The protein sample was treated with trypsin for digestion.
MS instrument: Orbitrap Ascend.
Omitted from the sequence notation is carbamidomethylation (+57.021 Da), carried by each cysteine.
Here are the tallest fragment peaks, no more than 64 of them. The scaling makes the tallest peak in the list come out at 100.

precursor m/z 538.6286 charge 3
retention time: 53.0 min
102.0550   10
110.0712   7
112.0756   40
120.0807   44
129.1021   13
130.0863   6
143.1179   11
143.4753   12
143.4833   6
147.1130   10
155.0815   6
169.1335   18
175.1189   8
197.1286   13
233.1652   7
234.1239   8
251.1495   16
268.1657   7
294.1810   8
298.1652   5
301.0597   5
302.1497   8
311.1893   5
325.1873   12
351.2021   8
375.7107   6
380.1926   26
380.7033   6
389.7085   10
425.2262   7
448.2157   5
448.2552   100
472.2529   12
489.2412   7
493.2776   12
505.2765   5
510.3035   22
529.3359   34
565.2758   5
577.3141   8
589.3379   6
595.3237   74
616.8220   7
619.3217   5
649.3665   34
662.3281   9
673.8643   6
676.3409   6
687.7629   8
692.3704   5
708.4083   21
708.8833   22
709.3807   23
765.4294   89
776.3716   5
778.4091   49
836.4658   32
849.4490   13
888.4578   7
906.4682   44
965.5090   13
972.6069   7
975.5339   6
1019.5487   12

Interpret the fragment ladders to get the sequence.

From precursor m/z 538.6286 and charge 3+, the neutral mass comes to 1612.864 Da.

y ions read from the C-terminal end; the starting point is water plus a proton (19.018):
y1 147.1130: +128.0952 = K
y2 294.1810: +147.0680 = F
y3 351.2021: +57.0211 = G
y4 448.2552: +97.0531 = P
y5 595.3237: +147.0685 = F
y6 708.4083: +113.0846 = L/I
y7 765.4294: +57.0211 = G
y8 836.4658: +71.0364 = A
y9 965.5090: +129.0432 = E
Going from the last y ion to the whole peptide (MH+): 648.36 = residues not identified by this step

b series | from N-terminus | start H+ (1.007):
b2 251.1495: +250.1422 = perhaps H + L/I (order unknown)
b3 380.1926: +129.0431 = E
b4 493.2776: +113.0850 = L/I
b ion 649.3665: +156.0889 = perhaps R, or G + V (order unknown)
b ion 778.4091: +129.0426 = E
b ion 849.4490: +71.0399 = A
b ion 906.4682: +57.0192 = G
b ion 1019.5487: +113.0805 = L/I

Combined: <250.1422>EL<156.0889>EAGLFPGFK. These steps give only the mass of each gap. Mass does not tell L from I, so L stands for either.

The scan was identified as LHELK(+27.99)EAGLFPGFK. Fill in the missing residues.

The gap of 250.1422 is LH, calculated 250.143.
The gap of 156.0889 is K(+27.99), calculated 156.090.
Whole peptide: calculated 1612.861 Da, measured 1612.864.

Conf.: 90%
Labelled peaks:
y1	147.11
y2	294.18
y3	351.20
y4	448.26
y5	595.32
y5^2+	298.17
y6	708.41
y7	765.43
y8	836.47
y9	965.51
b2	251.15
b3	380.19
b4	493.28
b5	649.37
b5^2+	325.19
b6	778.41
b6^2+	389.71
b7	849.45
b7^2+	425.23
b8	906.47
b9	1019.55
y1-18	129.10
y1-17	130.09
b6-18^2+	380.70
b8-18	888.46
int(PG)	155.08
int(FPG)	302.15
imm(E)	102.06
imm(H)	110.07
imm(F)	120.08